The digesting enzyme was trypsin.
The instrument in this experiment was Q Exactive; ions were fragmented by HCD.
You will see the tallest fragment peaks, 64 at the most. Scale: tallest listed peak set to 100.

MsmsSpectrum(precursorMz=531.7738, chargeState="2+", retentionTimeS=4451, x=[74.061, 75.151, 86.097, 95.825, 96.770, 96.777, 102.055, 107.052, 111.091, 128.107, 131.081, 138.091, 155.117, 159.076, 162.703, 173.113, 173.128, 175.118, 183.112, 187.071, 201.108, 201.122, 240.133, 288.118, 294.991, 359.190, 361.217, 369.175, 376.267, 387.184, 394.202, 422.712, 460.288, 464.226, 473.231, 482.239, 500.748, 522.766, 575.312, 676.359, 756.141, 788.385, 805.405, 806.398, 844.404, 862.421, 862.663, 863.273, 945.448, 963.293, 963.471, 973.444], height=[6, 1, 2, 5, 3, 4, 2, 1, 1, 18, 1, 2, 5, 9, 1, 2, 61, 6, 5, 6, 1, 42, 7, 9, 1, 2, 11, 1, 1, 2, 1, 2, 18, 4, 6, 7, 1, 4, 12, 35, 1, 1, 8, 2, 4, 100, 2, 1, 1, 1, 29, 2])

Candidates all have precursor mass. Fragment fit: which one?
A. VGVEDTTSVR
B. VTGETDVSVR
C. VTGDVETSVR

B.

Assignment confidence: 0.99
Matched peaks:
74.06: Imm-T
102.06: Imm-E
131.08: TG-CO internal
159.08: TG internal
173.13: a2
175.12: y1
183.11: b2-H2O
187.07: GE internal
201.12: b2
240.13: b3-H2O
288.12: TGE internal
359.19: a4
361.22: y3
369.18: b4-H2O
387.18: b4
394.20: y7-H2O++
422.71: y8-H2O++
460.29: y4
473.23: y9-H2O++
482.24: y9++
522.77: prec-H2O++
575.31: y5
676.36: y6
805.41: y7
862.42: y8
963.47: y9